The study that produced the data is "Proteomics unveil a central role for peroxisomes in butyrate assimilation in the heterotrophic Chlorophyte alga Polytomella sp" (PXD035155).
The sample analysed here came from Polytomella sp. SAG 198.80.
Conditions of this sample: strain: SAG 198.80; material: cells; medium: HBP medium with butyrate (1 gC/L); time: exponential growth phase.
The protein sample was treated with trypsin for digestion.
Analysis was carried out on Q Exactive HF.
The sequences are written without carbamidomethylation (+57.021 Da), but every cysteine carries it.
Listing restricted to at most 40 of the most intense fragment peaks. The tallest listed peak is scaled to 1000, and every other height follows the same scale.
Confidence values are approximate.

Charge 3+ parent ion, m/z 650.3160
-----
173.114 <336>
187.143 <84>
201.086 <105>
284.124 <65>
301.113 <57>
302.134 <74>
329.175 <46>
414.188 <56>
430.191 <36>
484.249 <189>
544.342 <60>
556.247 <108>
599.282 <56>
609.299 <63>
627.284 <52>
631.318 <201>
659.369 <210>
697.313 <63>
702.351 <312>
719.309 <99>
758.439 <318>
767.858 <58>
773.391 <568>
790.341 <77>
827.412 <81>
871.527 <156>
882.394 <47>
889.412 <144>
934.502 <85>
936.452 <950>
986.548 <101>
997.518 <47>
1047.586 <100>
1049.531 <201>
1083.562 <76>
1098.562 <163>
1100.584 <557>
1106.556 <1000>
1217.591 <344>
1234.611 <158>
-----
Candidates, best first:
1) AETIDGQQGLYAAFHEAK (firm)
Elemental formula: C86H129N23O29
Observed mass: 1947.926 Da
Stretches of unproven order: A1-E2, D5-Q7, H15-K18
Fragment assignments: {"484.25": "y4+", "631.32": "y5+", "702.35": "y6+", "773.39": "y7+", "936.45": "y8+", "1049.53": "y9+", "1106.56": "y10+", "1234.61": "y11+", "767.86": "y14++", "201.09": "b2+", "302.13": "b3+", "329.18": "y3-H2O+", "1217.59": "y11-NH3+", "609.30": "y11-NH3++", "284.12": "b3-H2O+", "697.31": "b7-H2O+", "882.39": "b9-H2O+", "301.11": "int. DGQ"}
Probable second peptide in the scan: TVNDLVDAAGVVK (2+, m/z 650.86): b4+ 430.19, y6+ 544.34, y7+ 659.37, y8+ 758.44, y10+ 986.55, y11+ 1100.58